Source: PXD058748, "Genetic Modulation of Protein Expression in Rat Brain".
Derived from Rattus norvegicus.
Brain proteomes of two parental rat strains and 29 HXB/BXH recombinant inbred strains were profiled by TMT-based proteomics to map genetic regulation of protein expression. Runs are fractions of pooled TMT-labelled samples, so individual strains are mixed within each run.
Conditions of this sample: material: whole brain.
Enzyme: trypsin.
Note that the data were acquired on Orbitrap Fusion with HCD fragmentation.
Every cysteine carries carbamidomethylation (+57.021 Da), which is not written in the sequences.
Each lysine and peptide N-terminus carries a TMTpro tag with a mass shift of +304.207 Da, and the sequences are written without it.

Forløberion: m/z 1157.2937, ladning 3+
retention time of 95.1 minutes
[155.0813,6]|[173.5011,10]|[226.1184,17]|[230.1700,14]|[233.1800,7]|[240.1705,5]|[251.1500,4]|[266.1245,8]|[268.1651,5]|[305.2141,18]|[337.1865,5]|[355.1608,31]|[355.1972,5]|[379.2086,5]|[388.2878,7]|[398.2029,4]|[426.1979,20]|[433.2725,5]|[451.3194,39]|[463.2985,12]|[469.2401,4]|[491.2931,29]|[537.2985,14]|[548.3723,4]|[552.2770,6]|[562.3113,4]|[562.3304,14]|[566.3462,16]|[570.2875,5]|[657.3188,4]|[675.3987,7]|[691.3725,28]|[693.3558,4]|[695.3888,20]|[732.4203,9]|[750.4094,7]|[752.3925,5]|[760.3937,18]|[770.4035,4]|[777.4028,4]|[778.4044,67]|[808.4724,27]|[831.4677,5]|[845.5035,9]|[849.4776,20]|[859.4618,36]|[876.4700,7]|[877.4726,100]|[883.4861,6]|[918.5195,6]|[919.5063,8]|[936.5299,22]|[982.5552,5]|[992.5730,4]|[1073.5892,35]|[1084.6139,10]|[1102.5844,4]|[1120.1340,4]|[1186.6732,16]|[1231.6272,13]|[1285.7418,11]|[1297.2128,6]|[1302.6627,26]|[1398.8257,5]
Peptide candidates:
- WAESVPQEAPGLSNTSLIVLHQLEDK (confidence 0.99)
PTMs: only the fixed ones
Formula: C143[13C]14H251N35[15N]4O48
Intensity explained: 84%
Backbone bonds with an ion: 17 of 25
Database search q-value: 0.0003
Order not shown by the fragments: P6-Q7, P10-L17
Fragment assignments: 155.0813 (int. PG) | 226.1184 (int. PQ) | 251.1500 (int. LH) | 266.1245 (int. HQ) | 268.1651 (int. PGL) | 305.2141 (cleaved tag) | 355.1608 (int. PQE) | 355.1972 (int. PGLS) | 379.2086 (int. LHQ) | 426.1979 (int. PQEA) | 451.3194 (y1) | 463.2985 (a1) | 469.2401 (int. PGLSN) | 491.2931 (b1) | 537.2985 (y6^2) | 562.3304 (b2) | 566.3462 (y2) | 570.2875 (int. PGLSNT) | 691.3725 (b3) | 695.3888 (y3) | 750.4094 (a4) | 760.3937 (b4-18) | 778.4044 (b4) | 808.4724 (y4) | 849.4776 (a5) | 859.4618 (b5-18) | 877.4726 (b5) | 918.5195 (y5-18) | 919.5063 (y5-17) | 936.5299 (y5) | 1073.5892 (y6) | 1084.6139 (y17^2) | 1102.5844 (b7) | 1120.1340 (y18^2) | 1186.6732 (y7) | 1231.6272 (b8) | 1285.7418 (y8) | 1297.2128 (y21^2) | 1302.6627 (b9) | 1398.8257 (y9)